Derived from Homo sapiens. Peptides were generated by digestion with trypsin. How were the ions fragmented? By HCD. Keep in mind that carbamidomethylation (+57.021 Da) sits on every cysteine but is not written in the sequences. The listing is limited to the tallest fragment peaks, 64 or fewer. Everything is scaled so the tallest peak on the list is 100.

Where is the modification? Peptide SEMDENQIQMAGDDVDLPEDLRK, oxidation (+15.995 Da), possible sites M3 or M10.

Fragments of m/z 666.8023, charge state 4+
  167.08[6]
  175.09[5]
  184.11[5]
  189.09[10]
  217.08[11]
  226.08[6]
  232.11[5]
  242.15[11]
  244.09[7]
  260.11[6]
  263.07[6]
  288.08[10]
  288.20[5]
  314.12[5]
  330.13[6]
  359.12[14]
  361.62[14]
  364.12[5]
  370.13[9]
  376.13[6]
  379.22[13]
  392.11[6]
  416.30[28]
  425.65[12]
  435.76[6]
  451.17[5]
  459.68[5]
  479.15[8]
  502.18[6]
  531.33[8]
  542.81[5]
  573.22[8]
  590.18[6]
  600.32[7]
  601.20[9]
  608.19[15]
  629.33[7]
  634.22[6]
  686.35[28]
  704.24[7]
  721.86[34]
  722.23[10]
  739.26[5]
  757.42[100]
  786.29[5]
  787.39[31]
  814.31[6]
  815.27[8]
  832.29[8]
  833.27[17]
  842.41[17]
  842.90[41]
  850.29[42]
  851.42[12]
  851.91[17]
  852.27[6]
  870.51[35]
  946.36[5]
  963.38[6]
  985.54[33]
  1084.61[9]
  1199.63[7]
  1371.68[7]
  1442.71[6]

M3 fits b5 at 608.19, y14^2 at 787.39 and b7 at 850.29; the alternative, M10, fails to. So it is M3: SEM(+15.99)DENQIQMAGDDVDLPEDLRK.

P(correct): 0.99
Explained peaks: 189.09: a2; 217.08: b2; 226.08: int EN-H2O; 232.11: int QM-CO; 242.15: int QI; 244.09: int EN; 260.11: int QM; 263.07: int M(+15.99)D; 288.08: int GDD; 330.13: int DDV; 359.12: int DEN; 364.12: b3; 379.22: y6^2; 392.11: int EM(+15.99)D; 416.30: y3; 435.76: y7^2; 479.15: b4; 531.33: y4; 542.81: y9^2; 590.18: b5-H2O; 600.32: y10^2; 608.19: b5; 686.35: y12^2; 721.86: y13^2; 722.23: b6; 757.42: y6; 786.29: b7-CH4SO; 787.39: y14^2; 832.29: b7-H2O; 833.27: b7-NH3; 842.41: y15-H2O^2; 842.90: y15-NH3^2; 850.29: b7; 851.42: y15^2; 851.91: y15^2 13C; 870.51: y7; 963.38: b8; 985.54: y8; 1084.61: y9; 1199.63: y10; 1371.68: y12; 1442.71: y13